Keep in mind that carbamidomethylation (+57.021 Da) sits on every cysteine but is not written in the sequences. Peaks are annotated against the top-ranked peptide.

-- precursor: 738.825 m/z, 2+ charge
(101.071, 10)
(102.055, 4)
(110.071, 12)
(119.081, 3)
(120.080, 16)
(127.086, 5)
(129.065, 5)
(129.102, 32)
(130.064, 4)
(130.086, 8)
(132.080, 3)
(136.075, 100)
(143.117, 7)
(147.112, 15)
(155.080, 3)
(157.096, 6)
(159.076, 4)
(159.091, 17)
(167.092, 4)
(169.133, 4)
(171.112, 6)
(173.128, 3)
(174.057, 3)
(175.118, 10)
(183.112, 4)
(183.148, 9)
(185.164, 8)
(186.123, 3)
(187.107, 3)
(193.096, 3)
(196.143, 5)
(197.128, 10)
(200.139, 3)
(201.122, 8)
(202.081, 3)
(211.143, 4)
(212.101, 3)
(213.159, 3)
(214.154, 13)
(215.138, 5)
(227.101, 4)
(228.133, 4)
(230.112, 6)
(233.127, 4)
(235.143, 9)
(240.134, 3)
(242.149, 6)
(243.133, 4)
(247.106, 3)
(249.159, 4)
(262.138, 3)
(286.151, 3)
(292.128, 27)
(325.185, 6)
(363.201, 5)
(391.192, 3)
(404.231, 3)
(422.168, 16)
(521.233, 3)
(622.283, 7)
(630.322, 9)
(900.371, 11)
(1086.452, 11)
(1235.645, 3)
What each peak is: 147.112 (y1), 262.138 (y2), 422.168 (y3), 521.233 (y4), 622.283 (y5), 900.371 (y7), 1086.452 (y8), 129.065 (b2), 292.128 (b3), 391.192 (b4), 129.102 (y1-H2O), 130.086 (y1-NH3), 101.071 (a2), 363.201 (a4), 173.128 (TV-CO internal), 183.112 (TV-H2O internal), 201.122 (TV internal), 286.151 (VW internal), 136.075 (immonium Y), 159.091 (immonium W)
Proposed peptide: AGYVWYDTVCDK [almost certain]
PTMs: only the fixed ones
Molecular formula: C67H93N15O21S
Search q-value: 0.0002

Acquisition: The enzyme used for digestion was trypsin. Mass spectrometer Q Exactive HF, fragmentation HCD.